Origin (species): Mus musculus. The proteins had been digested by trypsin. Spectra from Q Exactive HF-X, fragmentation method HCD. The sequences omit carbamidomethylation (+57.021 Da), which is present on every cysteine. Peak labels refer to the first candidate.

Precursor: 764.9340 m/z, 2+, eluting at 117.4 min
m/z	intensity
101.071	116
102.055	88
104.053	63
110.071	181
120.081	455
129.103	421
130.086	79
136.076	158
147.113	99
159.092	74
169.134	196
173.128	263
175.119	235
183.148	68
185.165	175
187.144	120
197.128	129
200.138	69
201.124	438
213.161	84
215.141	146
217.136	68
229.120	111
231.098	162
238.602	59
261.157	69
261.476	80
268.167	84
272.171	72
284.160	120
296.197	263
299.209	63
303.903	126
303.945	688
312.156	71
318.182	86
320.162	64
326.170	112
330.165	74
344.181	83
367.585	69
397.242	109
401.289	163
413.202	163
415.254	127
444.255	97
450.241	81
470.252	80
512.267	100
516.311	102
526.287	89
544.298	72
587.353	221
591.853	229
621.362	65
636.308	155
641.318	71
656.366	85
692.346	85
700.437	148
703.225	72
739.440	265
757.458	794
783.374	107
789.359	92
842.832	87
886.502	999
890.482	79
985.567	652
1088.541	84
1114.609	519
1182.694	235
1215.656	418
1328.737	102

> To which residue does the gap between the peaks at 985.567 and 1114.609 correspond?
Between the peaks lies a gap of 129.042, matching glutamate (E), for which the residue mass is 129.043.

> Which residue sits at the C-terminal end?
R, arginine.

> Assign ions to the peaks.
175.119	y1 +R
401.289	y3 +LI
516.311	y4 +D
587.353	y5 +A
700.437	y6 +L
757.458	y7 +G
886.502	y8 +E
985.567	y9 +V
1114.609	y10 +E
1215.656	y11 +T
1328.737	y12 +L
201.124	b2 +LS
415.254	b4 +LT
544.298	b5 +E
739.440	y7-H2O
656.366	y12-NH3^2
296.197	b3-H2O
397.242	b4-H2O
526.287	b5-H2O
173.128	a2
187.144	int. LT-CO
197.128	int. LT-H2O
215.141	int. LT
229.120	int. EV
231.098	int. TE
312.156	int. TEV-H2O
326.170	int. LTE-H2O
330.165	int. TEV
344.181	int. LTE
102.055	imm. E

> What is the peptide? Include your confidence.
LSLTEVEGLADLIR
Estimated probability: 0.99
Not ruled out: n/a

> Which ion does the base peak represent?
At m/z 886.502 the ion is y8, which denotes the last 8 residues (EGLADLIR), charge 1+.

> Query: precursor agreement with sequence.
m/z calculated: 764.9327. Resulting error: +1.7 ppm.